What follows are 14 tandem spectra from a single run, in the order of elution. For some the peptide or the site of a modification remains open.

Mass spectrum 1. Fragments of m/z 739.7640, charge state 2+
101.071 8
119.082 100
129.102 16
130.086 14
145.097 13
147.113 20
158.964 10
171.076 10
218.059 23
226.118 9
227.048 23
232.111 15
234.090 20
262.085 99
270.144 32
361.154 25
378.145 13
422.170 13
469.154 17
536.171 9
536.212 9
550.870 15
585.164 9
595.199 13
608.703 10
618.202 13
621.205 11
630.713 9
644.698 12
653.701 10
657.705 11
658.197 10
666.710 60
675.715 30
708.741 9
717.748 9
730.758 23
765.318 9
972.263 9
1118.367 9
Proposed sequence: TC(+57.02)VADESAANC(+57.02)DK and a calcium ion in place of two protons (+37.947 Da), position not fixed by the fragments
Conf.: 0.90
Other candidates: none close
Peak identities: 129.102 (y1-H2O), 130.086 (y1-NH3), 147.113 (y1), 234.090 (a2), 262.085 (b2), 361.154 (b3), 422.170 (y3), 536.212 (y4), 585.164 (b5), 730.758 (precursor-H2O(2+)), 765.318 (y7), 1118.367 (y10)

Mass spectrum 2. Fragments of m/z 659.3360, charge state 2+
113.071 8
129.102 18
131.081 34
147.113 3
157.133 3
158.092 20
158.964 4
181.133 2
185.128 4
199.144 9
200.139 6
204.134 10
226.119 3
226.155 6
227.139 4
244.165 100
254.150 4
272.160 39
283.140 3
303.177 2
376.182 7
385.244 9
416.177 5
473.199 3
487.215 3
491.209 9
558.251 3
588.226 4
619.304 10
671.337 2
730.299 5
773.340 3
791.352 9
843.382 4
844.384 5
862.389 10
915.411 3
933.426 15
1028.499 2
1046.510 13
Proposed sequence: (+57.02)-TLLAAGDKDGDGK
Conf.: 0.65
Other candidates: none close
Peak identities: 129.102 (y1-H2O), 131.081 (a1), 147.113 (y1), 157.133 (internal LA-CO), 185.128 (internal LA), 204.134 (y2), 244.165 (a2), 254.150 (b2-H2O), 272.160 (b2), 376.182 (y4), 385.244 (b3), 416.177 (internal GDKD), 473.199 (y5-H2O), 491.209 (y5), 619.304 (y6), 773.340 (y8-H2O), 791.352 (y8), 844.384 (y9-H2O), 862.389 (y9), 915.411 (y10-H2O), 933.426 (y10), 1028.499 (y11-H2O), 1046.510 (y11)

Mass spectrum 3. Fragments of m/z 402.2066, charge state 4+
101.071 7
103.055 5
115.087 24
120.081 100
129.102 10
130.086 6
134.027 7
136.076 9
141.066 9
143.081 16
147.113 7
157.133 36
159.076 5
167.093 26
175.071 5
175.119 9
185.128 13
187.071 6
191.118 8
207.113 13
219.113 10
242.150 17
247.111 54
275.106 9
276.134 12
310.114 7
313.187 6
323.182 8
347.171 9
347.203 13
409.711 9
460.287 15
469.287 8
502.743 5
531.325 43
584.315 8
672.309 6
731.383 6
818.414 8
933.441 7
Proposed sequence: AIGAFAAADSFDH(+57.02)KK
Conf.: 0.70
Other candidates: none close
Peak identities: 115.087 (internal AA-CO), 120.081 (imm. F), 129.102 (y1-H2O), 130.086 (y1-NH3), 143.081 (internal AA), 147.113 (y1), 157.133 (a2), 159.076 (internal AD-CO), 185.128 (b2), 187.071 (internal AD), 191.118 (internal AF-CO), 219.113 (internal AF), 242.150 (b3), 276.134 (internal GAF), 310.114 (internal DH(+57.02)), 313.187 (b4), 323.182 (internal H(+57.02)K), 347.171 (internal GAFA), 409.711 (y6(2+)), 469.287 (y3), 502.743 (y8(2+)), 584.315 (y4), 731.383 (y5), 818.414 (y6), 933.441 (y7)

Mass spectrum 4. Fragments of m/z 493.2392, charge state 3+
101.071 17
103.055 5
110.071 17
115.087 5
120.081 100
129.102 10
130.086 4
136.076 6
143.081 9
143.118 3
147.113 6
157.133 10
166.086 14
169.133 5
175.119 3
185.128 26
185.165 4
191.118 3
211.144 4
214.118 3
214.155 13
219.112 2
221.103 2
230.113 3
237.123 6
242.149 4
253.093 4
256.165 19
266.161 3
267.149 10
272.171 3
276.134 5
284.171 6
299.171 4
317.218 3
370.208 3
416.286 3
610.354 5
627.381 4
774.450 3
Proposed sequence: (+57.02)-AIGAFAAADSFDHK
Conf.: 0.35
Other candidates: none close
Peak identities: 101.071 (a1), 110.071 (imm. H), 115.087 (internal AA-CO), 120.081 (imm. F), 129.102 (y1-H2O), 130.086 (y1-NH3), 143.081 (internal AA), 147.113 (y1), 191.118 (internal AF-CO), 214.118 (internal AAA), 214.155 (a2), 219.112 (internal AF), 242.149 (b2), 253.093 (internal DH), 266.161 (y2-H2O), 276.134 (internal GAF), 284.171 (y2), 299.171 (b3), 370.208 (b4)

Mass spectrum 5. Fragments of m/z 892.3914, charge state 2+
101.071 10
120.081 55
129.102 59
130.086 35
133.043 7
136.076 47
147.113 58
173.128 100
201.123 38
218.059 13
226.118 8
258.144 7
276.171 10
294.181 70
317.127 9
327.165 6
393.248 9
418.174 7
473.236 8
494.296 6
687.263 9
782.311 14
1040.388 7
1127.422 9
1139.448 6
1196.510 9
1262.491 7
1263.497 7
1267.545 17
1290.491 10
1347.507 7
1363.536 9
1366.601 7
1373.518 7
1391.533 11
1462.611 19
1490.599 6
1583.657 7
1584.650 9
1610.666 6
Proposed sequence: TVGC(+57.02)VAGDEESYTVFK and a sodium ion in place of a proton (+21.982 Da), position not fixed by the fragments
Conf.: 0.90
Other candidates: none close
Peak identities: 120.081 (imm. F), 129.102 (y1-H2O), 130.086 (y1-NH3), 133.043 (imm. C(cam)), 136.076 (imm. Y), 147.113 (y1), 173.128 (a2), 201.123 (b2), 218.059 (internal GC(+57.02)), 258.144 (b3), 276.171 (y2-H2O), 294.181 (y2), 317.127 (internal VGC(+57.02)), 393.248 (y3), 418.174 (b4), 494.296 (y4), 782.311 (b8), 1040.388 (b10), 1127.422 (b11), 1196.510 (y10), 1262.491 (a12), 1263.497 (a12 13C), 1267.545 (y11), 1290.491 (b12), 1363.536 (a13), 1366.601 (y12), 1373.518 (b13-H2O), 1391.533 (b13), 1462.611 (a14), 1490.599 (b14), 1583.657 (y14), 1584.650 (y14 13C)

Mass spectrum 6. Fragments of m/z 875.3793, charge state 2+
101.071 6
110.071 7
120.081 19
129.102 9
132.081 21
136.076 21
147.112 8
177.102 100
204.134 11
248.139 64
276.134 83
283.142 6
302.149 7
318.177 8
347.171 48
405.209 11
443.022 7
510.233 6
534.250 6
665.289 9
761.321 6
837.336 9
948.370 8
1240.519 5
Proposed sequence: (+57.02)-FAAYFQQGDMESNGK
Conf.: 0.75
Other candidates: none close
Peak identities: 101.071 (imm. Q), 120.081 (imm. F), 129.102 (y1-H2O), 136.076 (imm. Y), 147.112 (y1), 177.102 (a1), 204.134 (y2), 248.139 (a2), 276.134 (b2), 318.177 (y3), 347.171 (b3), 405.209 (y4), 510.233 (b4), 534.250 (y5), 665.289 (y6), 837.336 (y8), 948.370 (y9-NH3), 1240.519 (y11)

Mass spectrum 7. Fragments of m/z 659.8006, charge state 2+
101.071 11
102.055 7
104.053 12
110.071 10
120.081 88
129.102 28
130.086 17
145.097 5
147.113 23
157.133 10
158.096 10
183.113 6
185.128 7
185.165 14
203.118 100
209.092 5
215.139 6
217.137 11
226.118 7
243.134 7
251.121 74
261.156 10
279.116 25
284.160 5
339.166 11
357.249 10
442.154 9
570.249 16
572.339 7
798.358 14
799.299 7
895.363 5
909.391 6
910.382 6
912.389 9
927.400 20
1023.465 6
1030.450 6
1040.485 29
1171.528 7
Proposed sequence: FMIELDGTENK with a sodium ion in place of a proton (+21.982 Da); the site is not settled
Conf.: 0.90
Other candidates: none close
Peak identities: 102.055 (imm. E), 104.053 (imm. M), 120.081 (imm. F), 129.102 (y1-H2O), 130.086 (y1-NH3), 147.113 (y1), 215.139 (internal IE-CO), 243.134 (internal IE), 251.121 (a2), 261.156 (y2), 279.116 (b2), 798.358 (y7), 909.391 (y8-H2O), 910.382 (y8-NH3), 927.400 (y8), 1023.465 (y9-NH3), 1040.485 (y9), 1171.528 (y10)

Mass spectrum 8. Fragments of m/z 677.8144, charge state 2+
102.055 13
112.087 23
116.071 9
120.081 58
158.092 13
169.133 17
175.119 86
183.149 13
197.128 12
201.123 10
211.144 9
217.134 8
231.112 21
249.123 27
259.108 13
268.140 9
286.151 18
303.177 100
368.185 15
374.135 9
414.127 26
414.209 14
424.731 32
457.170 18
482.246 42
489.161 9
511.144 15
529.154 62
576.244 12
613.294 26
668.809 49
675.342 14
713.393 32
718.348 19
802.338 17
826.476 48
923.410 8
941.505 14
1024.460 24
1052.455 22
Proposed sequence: EFDDLPLAEQR with a sodium ion in place of a proton (+21.982 Da) (unlocalised)
Conf.: 0.90
Other candidates: none close
Peak identities: 102.055 (a1), 112.087 (imm. R-NH3), 120.081 (imm. F), 158.092 (y1-NH3), 175.119 (y1), 183.149 (internal LP-CO), 211.144 (internal LP), 249.123 (a2), 259.108 (b2-H2O), 286.151 (y2-NH3), 303.177 (y2), 414.127 (b3), 414.209 (y3-H2O), 511.144 (b4-H2O), 529.154 (b4), 613.294 (y10(2+)), 668.809 (precursor-H2O(2+)), 713.393 (y6), 826.476 (y7), 923.410 (b8), 941.505 (y8), 1024.460 (a9), 1052.455 (b9)

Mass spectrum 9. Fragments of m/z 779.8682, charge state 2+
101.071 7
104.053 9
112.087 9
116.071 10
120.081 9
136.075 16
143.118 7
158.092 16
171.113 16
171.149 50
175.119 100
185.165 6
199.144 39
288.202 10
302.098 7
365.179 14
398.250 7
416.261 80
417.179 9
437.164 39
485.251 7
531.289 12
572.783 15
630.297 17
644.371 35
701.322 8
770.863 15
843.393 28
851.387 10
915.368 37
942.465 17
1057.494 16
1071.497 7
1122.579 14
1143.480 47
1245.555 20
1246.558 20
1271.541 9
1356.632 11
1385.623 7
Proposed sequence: IGEDYISDLDQLR with a sodium ion in place of a proton (+21.982 Da) (unlocalised)
Conf.: 0.90
Other candidates: none close
Peak identities: 101.071 (imm. Q), 112.087 (imm. R-NH3), 136.075 (imm. Y), 143.118 (a2), 158.092 (y1-NH3), 171.113 (b2), 175.119 (y1), 288.202 (y2), 398.250 (y3-H2O), 416.261 (y3), 437.164 (b4), 531.289 (y4), 644.371 (y5), 770.863 (precursor-H2O(2+)), 915.368 (b8), 1122.579 (y9), 1143.480 (b10), 1271.541 (b11)

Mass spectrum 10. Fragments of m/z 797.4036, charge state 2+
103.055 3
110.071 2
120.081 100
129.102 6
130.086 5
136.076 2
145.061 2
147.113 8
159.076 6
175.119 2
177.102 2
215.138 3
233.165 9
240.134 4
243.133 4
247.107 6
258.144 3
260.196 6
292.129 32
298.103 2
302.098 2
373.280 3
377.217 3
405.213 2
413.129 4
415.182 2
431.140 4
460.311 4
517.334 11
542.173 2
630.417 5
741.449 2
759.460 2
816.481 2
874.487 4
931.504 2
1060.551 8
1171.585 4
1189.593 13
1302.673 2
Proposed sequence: SGFIEE(+57.02)DELGSILK
Conf.: 0.45
Other candidates: SGFIEED(+57.02)ELGSILK - 0.25
Peak identities for the first candidate: 120.081 (imm. F), 129.102 (y1-H2O), 130.086 (y1-NH3), 145.061 (b2), 147.113 (y1), 215.138 (internal IE-CO), 240.134 (internal LGS-H2O), 243.133 (internal IE), 258.144 (internal LGS), 260.196 (y2), 292.129 (b3), 302.098 (internal E(+57.02)D), 373.280 (y3), 377.217 (a4), 405.213 (b4), 413.129 (internal EE(+57.02)D-H2O), 415.182 (internal DELG), 431.140 (internal EE(+57.02)D), 460.311 (y4), 517.334 (y5), 630.417 (y6), 741.449 (y7-H2O), 759.460 (y7), 874.487 (y8), 1060.551 (y9), 1171.585 (y10-H2O), 1189.593 (y10), 1302.673 (y11)

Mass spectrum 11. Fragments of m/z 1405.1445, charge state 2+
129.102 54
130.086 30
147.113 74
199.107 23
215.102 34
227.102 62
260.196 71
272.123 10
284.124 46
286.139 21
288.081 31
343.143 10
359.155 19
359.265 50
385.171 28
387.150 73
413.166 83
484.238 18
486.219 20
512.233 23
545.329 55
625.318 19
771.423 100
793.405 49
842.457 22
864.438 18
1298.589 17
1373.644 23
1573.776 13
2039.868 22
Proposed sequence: VDGDVC(+57.02)SLNEFSITGSTYAPEGEVLK plus a sodium ion in place of a proton (+21.982 Da), site not determined
Conf.: 0.40
Other candidates: none close
Peak identities: 129.102 (y1-H2O), 130.086 (y1-NH3), 147.113 (y1), 215.102 (b2), 260.196 (y2), 272.123 (b3), 286.139 (internal GEV), 288.081 (internal DGD), 359.155 (a4), 359.265 (y3), 387.150 (b4), 486.219 (b5), 545.329 (y5), 793.405 (y7), 864.438 (y8), 1373.644 (y13), 1573.776 (y15)

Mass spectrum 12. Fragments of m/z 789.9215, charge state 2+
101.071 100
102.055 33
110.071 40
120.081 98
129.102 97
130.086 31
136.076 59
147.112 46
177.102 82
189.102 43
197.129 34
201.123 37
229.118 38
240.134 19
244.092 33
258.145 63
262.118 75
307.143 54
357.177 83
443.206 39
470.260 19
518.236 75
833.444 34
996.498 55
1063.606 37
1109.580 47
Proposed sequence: LDQLIYIPLPDEK + a sodium ion in place of a proton (+21.982 Da) (site open)
Conf.: 0.90
Other candidates: none close
Peak identities: 101.071 (imm. Q), 102.055 (imm. E), 129.102 (y1-H2O), 130.086 (y1-NH3), 136.076 (imm. Y), 147.112 (y1), 201.123 (a2), 229.118 (b2), 258.145 (y2-H2O), 357.177 (b3), 470.260 (b4), 833.444 (y7), 996.498 (y8), 1109.580 (y9)

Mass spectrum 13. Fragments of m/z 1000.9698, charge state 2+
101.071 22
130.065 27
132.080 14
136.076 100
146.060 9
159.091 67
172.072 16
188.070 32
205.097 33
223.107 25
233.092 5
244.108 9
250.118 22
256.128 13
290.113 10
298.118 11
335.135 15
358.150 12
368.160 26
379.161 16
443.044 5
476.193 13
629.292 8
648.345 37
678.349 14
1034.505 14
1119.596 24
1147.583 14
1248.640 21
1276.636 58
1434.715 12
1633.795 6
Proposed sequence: SYQLRPGTMIEWGNYW
Conf.: 0.90
Other candidates: none close
Precursor mass error: -0.0 ppm; Specificity: one end was not made by the enzyme
Peak identities: 101.071 (imm. Q), 136.076 (imm. Y), 159.091 (imm. W), 172.072 (internal GN), 205.097 (y1), 223.107 (a2), 233.092 (b2-H2O), 244.108 (internal WG), 256.128 (internal PGT), 335.135 (internal GNY), 358.150 (internal WGN), 368.160 (y2), 379.161 (b3), 629.292 (internal PGTMIE), 648.345 (b5), 1034.505 (b9), 1119.596 (a10), 1147.583 (b10), 1248.640 (a11), 1276.636 (b11)

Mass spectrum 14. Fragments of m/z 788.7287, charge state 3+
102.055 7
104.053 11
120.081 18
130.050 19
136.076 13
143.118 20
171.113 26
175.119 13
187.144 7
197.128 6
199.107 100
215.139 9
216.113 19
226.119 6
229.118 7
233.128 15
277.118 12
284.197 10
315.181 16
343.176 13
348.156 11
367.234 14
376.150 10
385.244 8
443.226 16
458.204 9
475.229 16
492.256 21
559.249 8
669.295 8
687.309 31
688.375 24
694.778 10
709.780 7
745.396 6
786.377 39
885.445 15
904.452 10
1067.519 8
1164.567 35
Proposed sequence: (+57.02)-WVDTQVVLAMPYDTPVPGYR
Conf.: 0.75
Other candidates: none close
Peak identities: 104.053 (imm. M), 136.076 (imm. Y), 171.113 (internal TP-CO), 175.119 (y1), 197.128 (internal PV), 199.107 (internal TP), 216.113 (a1), 284.197 (internal VLA), 315.181 (a2), 343.176 (b2), 376.150 (internal PYD), 458.204 (b3), 475.229 (y4-NH3), 492.256 (y4), 559.249 (b4), 669.295 (b5-H2O), 687.309 (b5), 688.375 (y6), 786.377 (b6), 885.445 (b7), 904.452 (y8), 1067.519 (y9), 1164.567 (y10)

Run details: organism=Mus musculus. Label-free proteomics of skeletal muscle from mdxmTR mice, a Duchenne muscular dystrophy model lacking dystrophin and the telomerase RNA component. Muscle homogenised in ammonium bicarbonate, desalted, RapiGest denaturation, TCEP reduction, iodoacetamide alkylation, overnight trypsin digestion; nano-LC (Ultimate 3000, 120 min) on Q Exactive, DDA top-10, HCD NCE 30. Sample conditions: strain: mdxmTR; material: skeletal muscle. Protein cleavage by trypsin. These spectra were measured on Q Exactive.